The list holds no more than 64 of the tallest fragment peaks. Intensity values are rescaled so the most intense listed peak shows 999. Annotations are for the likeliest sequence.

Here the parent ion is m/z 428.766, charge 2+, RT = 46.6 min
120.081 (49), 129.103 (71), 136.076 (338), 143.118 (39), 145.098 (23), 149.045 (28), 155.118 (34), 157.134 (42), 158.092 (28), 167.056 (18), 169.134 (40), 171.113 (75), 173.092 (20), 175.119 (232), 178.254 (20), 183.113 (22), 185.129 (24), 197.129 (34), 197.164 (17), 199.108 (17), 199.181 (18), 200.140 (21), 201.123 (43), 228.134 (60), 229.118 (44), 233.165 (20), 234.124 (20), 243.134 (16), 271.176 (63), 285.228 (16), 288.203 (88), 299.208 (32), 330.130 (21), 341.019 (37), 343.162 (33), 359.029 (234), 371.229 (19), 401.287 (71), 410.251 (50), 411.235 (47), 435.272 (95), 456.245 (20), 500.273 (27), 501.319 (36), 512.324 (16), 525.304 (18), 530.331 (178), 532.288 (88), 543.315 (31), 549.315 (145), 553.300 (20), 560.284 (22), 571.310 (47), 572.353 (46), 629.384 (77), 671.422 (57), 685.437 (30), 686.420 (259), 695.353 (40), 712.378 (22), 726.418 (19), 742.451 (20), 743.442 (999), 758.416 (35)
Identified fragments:
- 143.118: a2
- 158.092: y1-NH3
- 171.113: b2
- 175.119: y1
- 200.140: a3
- 201.123: internal-VE-CO
- 228.134: b3
- 229.118: internal-VE
- 243.134: internal-EI
- 271.176: y2-NH3
- 288.203: y2
- 343.162: internal-GGVE
- 401.287: y3
- 456.245: b5
- 512.324: y4-H2O
- 530.331: y4
- 686.420: y6
- 726.418: y7-NH3
- 743.442: y7
Peptide call: IGGVEILR
Assignment confidence: high, 99%
Modifications: none
Chemical formula: C38H69N11O11
Calculated monoisotopic mass: 855.5178 Da
Intensity explained: 52%
Bond coverage: 7 of 7
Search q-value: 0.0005
Observed mass: 855.517 Da
Residues whose order the peaks leave open: none
Another precursor seems to contribute: KIEEAYNFIR/3 at m/z 428.23, with b3 371.229, y3 435.272, b4 500.273, y4 549.315, b5 571.310, y5 712.378

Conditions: Species: Moorella thermoacetica ATCC 39073. Proteomics of the Moorella thermoacetica-CdS photosynthetic biohybrid system, aiming to clarify electron transport, CO2 fixation and energy production. The sample: strain: ATCC 39073. Enzyme used for proteolysis: trypsin. Note that the data were acquired on Orbitrap Fusion Lumos with HCD fragmentation.